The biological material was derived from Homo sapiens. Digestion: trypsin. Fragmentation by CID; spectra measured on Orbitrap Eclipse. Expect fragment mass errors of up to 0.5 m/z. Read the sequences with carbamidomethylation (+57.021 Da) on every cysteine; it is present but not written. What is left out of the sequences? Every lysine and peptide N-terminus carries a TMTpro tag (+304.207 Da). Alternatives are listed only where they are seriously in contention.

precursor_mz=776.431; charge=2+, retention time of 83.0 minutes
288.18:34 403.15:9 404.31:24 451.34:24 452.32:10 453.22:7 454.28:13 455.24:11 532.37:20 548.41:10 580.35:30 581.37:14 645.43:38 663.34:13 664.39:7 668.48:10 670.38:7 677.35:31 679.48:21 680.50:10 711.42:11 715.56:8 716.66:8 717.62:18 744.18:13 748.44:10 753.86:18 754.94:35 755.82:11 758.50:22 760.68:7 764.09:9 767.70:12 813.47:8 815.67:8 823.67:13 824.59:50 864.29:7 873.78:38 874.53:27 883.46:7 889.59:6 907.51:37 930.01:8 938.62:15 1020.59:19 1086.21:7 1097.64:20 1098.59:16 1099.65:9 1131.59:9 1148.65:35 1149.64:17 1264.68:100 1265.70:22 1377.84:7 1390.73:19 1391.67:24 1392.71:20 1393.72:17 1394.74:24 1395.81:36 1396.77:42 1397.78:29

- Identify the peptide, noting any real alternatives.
  VQLPFMEDLR
Confidence: 99%
Alternatives: none found

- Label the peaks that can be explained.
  [(288.18, "y2"), (403.15, "y3"), (663.34, "y5"), (907.51, "y7"), (454.28, "y7++"), (1148.65, "y9"), (404.31, "b1"), (645.43, "b3"), (889.59, "b5"), (1264.68, "b8"), (1377.84, "b9"), (532.37, "b2 or y4"), (1020.59, "y8 or b6"), (1131.59, "y9-NH3 or b7-H2O"), (767.70, "precursor-H2O++"), (664.39, "y5 M+1"), (1265.70, "b8 M+1")]

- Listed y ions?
  y2, y3, y5, y7 and y9.

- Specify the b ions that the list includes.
  b1, b3, b5, b8 and b9.

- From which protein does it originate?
  X-ray repair cross-complementing protein 5 (XRCC5, P13010), residues 422 to 431.